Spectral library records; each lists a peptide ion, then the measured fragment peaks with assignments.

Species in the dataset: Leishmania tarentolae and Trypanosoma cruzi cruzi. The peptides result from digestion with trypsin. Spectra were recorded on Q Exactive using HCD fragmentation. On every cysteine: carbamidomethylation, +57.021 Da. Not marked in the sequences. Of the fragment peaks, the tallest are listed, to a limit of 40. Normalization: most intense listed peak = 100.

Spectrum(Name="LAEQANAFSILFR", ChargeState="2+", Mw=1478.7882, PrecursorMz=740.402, msms={102.055: (21, "imm(E)"), 110.071: 21, 120.081: (27, "imm(F)"), 129.066: 20, 136.075: 14, 147.076: 15, 157.133: (63, "a2"), 173.092: (11, "internal AE-CO"), 173.128: 16, 175.119: (42, "y1"), 185.128: (100, "b2"), 186.087: (12, "internal AN"), 187.144: 11, 200.102: (10, "internal QA"), 201.087: (27, "internal AE"), 210.025: 14, 240.098: (47, "internal EQ-H2O"), 258.108: (25, "internal EQ"), 297.118: 13, 311.135: (14, "internal AEQ-H2O"), 314.173: (21, "b3"), 322.187: (40, "y2"), 329.145: (30, "internal AEQ"), 331.197: 11, 368.155: 12, 381.121: 9, 400.181: (10, "internal AEQA"), 435.271: (35, "y3"), 442.227: (11, "b4"), 496.213: 11, 513.265: (9, "b5"), 548.355: (14, "y4"), 635.387: (54, "y5"), 782.456: (81, "y6"), 853.493: (54, "y7"), 967.535: (100, "y8"), 1038.573: (92, "y9"), 1149.611: (13, "y10-NH3"), 1166.635: (36, "y10"), 1295.682: (17, "y11")})
How sure: 99%

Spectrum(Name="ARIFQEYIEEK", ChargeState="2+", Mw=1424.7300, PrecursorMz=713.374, msms={102.056: (41, "imm(E)"), 110.072: 30, 120.081: (21, "imm(F)"), 129.102: (100, "y1-H2O"), 130.087: (50, "y1-NH3"), 136.076: (60, "imm(Y)"), 141.162: 9, 147.113: (89, "y1"), 160.043: 18, 175.120: 21, 176.501: 9, 178.054: 32, 179.055: 10, 204.703: 11, 210.025: 71, 211.120: (15, "b2-NH3"), 240.135: 39, 243.134: (14, "internal IE"), 258.145: (76, "y2-H2O"), 276.155: (55, "y2"), 343.764: 9, 367.247: 13, 387.189: (39, "y3-H2O"), 405.202: (21, "y3"), 543.997: 10, 585.338: 42, 593.562: 12, 681.354: (12, "y5"), 696.412: 12, 745.403: (44, "b6"), 751.765: 10, 873.725: 10, 908.463: (59, "b7"), 993.551: (25, "a8"), 1021.550: (33, "b8"), 1122.595: (16, "a9"), 1150.591: (51, "b9"), 1279.653: (24, "b10")})
How sure: 99%